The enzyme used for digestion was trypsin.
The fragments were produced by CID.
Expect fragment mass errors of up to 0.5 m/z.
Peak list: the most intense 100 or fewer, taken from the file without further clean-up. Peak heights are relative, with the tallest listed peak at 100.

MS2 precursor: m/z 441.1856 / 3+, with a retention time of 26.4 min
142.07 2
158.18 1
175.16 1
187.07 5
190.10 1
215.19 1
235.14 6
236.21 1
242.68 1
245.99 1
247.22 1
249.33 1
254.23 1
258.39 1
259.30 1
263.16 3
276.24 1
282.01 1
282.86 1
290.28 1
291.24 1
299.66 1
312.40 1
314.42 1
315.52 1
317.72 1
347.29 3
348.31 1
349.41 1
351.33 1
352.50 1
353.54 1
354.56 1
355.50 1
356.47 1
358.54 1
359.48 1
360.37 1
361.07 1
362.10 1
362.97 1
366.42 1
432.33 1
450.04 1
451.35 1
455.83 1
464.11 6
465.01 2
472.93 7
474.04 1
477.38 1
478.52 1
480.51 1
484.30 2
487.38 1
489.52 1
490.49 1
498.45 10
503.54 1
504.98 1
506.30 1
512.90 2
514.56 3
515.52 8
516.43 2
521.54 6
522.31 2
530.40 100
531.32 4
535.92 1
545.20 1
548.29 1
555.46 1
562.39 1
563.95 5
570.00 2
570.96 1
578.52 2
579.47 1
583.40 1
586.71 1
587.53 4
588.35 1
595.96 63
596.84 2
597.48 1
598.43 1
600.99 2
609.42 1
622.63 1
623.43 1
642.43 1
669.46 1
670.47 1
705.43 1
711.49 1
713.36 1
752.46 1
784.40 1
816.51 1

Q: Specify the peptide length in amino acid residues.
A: 11 residues in total.

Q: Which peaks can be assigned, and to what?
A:
* 347.29 = y3 +ATR
* 472.93 = y8 2+
* 530.40 = y9 2+ +D
* 595.96 = y10 2+ +M
* 263.16 = b2 +MM
* 235.14 = a2

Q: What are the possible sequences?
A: MMDQM(ox)ANHATR
Conf.: firm
Close rivals: nothing close

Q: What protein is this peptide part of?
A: SpoVR family protein (B9G79_17170, A0A1Z3NCL0, Bdellovibrio bacteriovorus), residues 125 to 135 (shared; other genes: 3).

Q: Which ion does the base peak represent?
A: Peak at m/z 530.40, assigned y9 2+: the last 9 residues (DQMANHATR), charge 2+.

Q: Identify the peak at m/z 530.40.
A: mz=530.40; ion=y9 2+; description=the last 9 residues (DQMANHATR), charge 2+

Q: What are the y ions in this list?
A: y3, y8, y9 and y10.